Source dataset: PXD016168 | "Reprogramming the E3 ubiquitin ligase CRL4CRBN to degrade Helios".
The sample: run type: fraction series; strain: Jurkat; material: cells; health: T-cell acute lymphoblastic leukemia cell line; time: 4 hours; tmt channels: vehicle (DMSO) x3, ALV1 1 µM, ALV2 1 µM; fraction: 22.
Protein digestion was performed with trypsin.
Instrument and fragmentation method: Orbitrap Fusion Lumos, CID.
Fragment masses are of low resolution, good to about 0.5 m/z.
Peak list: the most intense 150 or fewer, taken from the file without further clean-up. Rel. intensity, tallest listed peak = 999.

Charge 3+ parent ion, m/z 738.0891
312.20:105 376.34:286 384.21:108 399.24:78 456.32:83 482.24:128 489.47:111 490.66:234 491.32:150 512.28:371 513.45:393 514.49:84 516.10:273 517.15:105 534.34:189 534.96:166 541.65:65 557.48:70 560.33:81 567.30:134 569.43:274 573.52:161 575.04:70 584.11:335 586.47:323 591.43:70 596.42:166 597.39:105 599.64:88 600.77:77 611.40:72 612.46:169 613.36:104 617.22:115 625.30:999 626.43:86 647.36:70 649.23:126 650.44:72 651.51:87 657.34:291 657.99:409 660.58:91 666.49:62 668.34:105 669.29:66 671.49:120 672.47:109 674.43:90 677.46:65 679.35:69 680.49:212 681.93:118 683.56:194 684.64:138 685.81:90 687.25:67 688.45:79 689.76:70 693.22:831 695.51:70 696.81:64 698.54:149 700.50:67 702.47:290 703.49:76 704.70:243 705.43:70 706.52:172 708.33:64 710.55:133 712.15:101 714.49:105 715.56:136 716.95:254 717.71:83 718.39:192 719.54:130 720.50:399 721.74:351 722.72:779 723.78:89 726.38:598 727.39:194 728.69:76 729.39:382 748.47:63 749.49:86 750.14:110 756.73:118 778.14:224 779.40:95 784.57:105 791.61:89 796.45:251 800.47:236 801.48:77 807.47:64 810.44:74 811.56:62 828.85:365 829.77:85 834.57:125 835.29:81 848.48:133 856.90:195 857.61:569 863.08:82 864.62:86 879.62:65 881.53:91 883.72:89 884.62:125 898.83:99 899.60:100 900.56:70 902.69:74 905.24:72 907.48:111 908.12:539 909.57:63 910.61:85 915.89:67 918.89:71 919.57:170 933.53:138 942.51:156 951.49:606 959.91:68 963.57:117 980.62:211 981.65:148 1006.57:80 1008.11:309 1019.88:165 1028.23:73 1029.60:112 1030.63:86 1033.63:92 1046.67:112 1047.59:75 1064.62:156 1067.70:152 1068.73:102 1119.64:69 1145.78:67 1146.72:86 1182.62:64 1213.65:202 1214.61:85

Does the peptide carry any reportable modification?
Yes, as follows: a TMT 6/10/11-plex tag on K20.

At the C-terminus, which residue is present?
It is lysine (K).

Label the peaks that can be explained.
376.34 [y1], 513.45 [y2], 612.46 [y3], 683.56 [y4], 796.45 [y5], 883.72 [y6], 980.62 [y7], 1067.70 [y8], 584.11 [y9^2], 693.22 [y11^2], 749.49 [y12^2], 828.85 [y14^2], 951.49 [y17^2], 312.20 [b3], 399.24 [b4], 557.48 [b6], 715.56 [b8], 899.60 [b10], 1046.67 [b11], 1145.78 [b12], 573.52 [b12^2], 596.42 [b7-H2O], 810.44 [b9-H2O], 514.49 [y2 M+1], 900.56 [b10 M+1], 981.65 [y7 M+1], 1047.59 [b11 M+1], 1068.73 [y8 M+1]

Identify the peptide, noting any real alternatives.
TPLSTGGTLAFVSPSLAVHK[+229.1629]
Estimated confidence: 99%

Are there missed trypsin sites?
Missed sites: 0.